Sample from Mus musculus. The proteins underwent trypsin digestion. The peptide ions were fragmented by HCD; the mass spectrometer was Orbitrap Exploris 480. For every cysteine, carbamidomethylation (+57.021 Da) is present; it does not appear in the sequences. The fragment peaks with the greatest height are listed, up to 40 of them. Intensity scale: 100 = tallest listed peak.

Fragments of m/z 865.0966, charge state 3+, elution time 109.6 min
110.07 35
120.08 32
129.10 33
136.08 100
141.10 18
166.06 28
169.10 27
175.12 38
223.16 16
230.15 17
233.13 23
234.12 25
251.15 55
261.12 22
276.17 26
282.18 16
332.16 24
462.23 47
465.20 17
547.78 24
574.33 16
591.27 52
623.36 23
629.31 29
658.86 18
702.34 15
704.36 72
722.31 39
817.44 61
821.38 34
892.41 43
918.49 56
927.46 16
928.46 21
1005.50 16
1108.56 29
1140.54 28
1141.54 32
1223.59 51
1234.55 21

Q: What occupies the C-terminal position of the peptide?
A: Arginine, written R.

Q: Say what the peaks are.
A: 175.12 = y1 +R, 276.17 = y2 +T, 462.23 = y4 +GE, 591.27 = y5 +E, 704.36 = y6 +L, 817.44 = y7 +L, 918.49 = y8 +T, 1108.56 = y9 +W(+3.99), 1223.59 = y10 +D, 261.12 = b2 +YP, 332.16 = b3 +A, 629.31 = b11++, 233.13 = a2, 141.10 = int. PA-CO, 169.10 = int. PA, 230.15 = int. TK, 136.08 = imm. Y

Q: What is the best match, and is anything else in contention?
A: YPALTKPENQDIDW(+3.99)TLLEGETR [highly likely]

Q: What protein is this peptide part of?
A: Plastin-3 (Pls3, Q99K51), residues 377 to 398.

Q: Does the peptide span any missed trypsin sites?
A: Zero missed sites.

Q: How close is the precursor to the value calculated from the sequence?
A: -1.1 ppm, based on a calculated m/z of 865.0975.